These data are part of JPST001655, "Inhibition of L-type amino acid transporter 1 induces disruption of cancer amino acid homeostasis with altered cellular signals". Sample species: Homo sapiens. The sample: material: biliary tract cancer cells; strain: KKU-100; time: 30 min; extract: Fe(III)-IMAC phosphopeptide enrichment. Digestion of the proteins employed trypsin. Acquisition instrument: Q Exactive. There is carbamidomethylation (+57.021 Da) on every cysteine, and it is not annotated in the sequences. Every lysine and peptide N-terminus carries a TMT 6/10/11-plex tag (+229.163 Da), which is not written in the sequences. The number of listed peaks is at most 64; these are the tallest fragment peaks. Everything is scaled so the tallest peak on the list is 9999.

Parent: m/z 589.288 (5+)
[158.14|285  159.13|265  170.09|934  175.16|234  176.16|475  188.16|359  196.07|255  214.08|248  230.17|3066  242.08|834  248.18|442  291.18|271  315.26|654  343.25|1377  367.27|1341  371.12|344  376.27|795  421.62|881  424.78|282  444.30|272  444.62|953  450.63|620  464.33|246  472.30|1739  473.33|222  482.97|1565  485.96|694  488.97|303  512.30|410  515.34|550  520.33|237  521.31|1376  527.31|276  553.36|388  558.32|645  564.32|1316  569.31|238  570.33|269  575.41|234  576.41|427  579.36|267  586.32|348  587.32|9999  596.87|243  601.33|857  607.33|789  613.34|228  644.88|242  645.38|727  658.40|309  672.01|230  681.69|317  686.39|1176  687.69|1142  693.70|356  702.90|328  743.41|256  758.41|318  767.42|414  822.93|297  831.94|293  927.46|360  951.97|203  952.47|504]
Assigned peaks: {"230.17": "intact tag", "315.26": "a1", "343.25": "b1", "367.27": "y2++", "376.27": "y1", "421.62": "y5+++", "424.78": "y3++", "444.30": "a2", "472.30": "b2", "569.31": "b3-H2O", "587.32": "b3", "658.40": "a4", "686.39": "b4", "743.41": "b5", "927.46": "b7-H3PO4"}
Putative IDs:
- IEDVGS[+79.9663]DEEDDS[+79.9663]GKDKK 0.99
Elemental formula: C106[13C]16H202N24[15N]4O50P2
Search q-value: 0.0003
Order not fixed by the main ion series: S6-S12, G13-K14